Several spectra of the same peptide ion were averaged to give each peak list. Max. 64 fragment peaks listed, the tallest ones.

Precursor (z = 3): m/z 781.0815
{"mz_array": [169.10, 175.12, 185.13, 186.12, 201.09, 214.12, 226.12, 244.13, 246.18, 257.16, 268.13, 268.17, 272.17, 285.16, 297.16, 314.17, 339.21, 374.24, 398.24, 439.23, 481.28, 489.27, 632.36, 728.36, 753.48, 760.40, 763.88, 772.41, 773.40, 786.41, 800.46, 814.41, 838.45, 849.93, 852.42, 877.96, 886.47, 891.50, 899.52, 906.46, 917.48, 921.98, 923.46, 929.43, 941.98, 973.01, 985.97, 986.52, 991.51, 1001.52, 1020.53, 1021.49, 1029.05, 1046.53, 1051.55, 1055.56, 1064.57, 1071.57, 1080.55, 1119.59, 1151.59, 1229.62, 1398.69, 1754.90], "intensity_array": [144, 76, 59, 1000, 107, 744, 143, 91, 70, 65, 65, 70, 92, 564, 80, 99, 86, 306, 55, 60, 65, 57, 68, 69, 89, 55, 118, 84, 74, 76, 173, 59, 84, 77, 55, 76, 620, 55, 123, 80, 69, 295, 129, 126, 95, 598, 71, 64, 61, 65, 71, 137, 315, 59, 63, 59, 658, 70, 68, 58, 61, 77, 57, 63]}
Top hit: NVALTAPYFHRGDVPTLDGAVK [99%]
Mods: none
Calculated mass: 2340.2226 Da
Share of listed intensity explained: 59%
Bonds covered: 11 of 21
Protein match: Cytochrome c peroxidase Ccp (ccp, P37197)
Taxon: Escherichia coli
Stretches of unproven order: N1-V2, P7-R11, G12-D13, P15-L17, G19-A20, V21-K22
Peak assignments: internal-AP 169.10, internal-AL 185.13, a2 186.12, b2 214.12, y2 246.18, a3 257.16, b3-NH3 268.13, b3 285.16, y4 374.24, b4 398.24, b5-H2O 481.28, y5 489.27, y8 800.46, y16-NH3++ 877.96, y16++ 886.47, y9 899.52, y17++ 921.98, y19++ 1029.05, y20-H2O++ 1055.56, y20++ 1064.57, y11 1071.57, y16-NH3 1754.90

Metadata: Biological source: Escherichia coli. The method of fragmentation was HCD.